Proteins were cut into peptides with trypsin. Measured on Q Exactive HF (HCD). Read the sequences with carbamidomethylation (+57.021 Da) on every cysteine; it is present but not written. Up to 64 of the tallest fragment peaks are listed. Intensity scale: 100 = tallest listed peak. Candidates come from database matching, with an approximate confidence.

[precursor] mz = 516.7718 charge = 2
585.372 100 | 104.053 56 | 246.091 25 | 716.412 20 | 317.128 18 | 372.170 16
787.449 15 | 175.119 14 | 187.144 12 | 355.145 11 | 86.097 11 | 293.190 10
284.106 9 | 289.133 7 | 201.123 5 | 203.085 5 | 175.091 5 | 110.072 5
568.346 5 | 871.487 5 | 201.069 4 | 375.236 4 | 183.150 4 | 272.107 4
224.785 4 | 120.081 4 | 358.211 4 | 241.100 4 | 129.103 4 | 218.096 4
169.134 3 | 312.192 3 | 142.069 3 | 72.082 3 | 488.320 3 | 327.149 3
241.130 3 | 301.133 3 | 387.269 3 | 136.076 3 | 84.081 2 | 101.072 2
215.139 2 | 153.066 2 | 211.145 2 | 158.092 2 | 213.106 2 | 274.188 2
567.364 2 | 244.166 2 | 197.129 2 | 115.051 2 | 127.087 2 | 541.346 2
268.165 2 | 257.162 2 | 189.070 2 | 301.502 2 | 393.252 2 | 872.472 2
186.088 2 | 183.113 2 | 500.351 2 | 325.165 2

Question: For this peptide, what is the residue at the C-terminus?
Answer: Arginine, R.

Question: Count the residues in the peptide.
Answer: Length: 10 residues.

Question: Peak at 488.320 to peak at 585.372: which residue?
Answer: The gap amounts to 97.052; the matching residue is proline (P) at residue mass 97.053.

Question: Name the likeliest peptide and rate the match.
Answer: GGMAMPITVR
Est. probability: 99%

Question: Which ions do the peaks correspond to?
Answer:
m/z 72.082: Imm-V
m/z 86.097: Imm-L/I
m/z 104.053: Imm-M
m/z 115.051: b2
m/z 158.092: y1-NH3
m/z 175.091: int. MA-CO
m/z 175.119: y1
m/z 183.113: int. TV-H2O
m/z 183.150: int. PI-CO
m/z 187.144: int. IT-CO
m/z 189.070: int. GM
m/z 197.129: int. IT-H2O
m/z 201.123: int. TV
m/z 203.085: int. MA
m/z 211.145: int. PI
m/z 215.139: int. IT
m/z 218.096: a3
m/z 246.091: b3
m/z 257.162: y2-NH3
m/z 274.188: y2
m/z 289.133: a4
m/z 293.190: y5++
m/z 312.192: int. PIT
m/z 317.128: b4
m/z 358.211: y3-NH3
m/z 375.236: y3
m/z 488.320: y4
m/z 567.364: y5-H2O
m/z 568.346: y5-NH3
m/z 585.372: y5
m/z 716.412: y6
m/z 787.449: y7

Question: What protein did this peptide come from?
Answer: 3-methyl-2-oxobutanoate dehydrogenase (2-methylpropanoyl-transferring) (OGH68_18885, A0ABY6I8L4), residues 112 to 121.

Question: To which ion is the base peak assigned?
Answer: m/z 585.372 is labelled y5, which refers to the last 5 residues (PITVR), charge 1+.

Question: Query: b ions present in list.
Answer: b2, b3 and b4.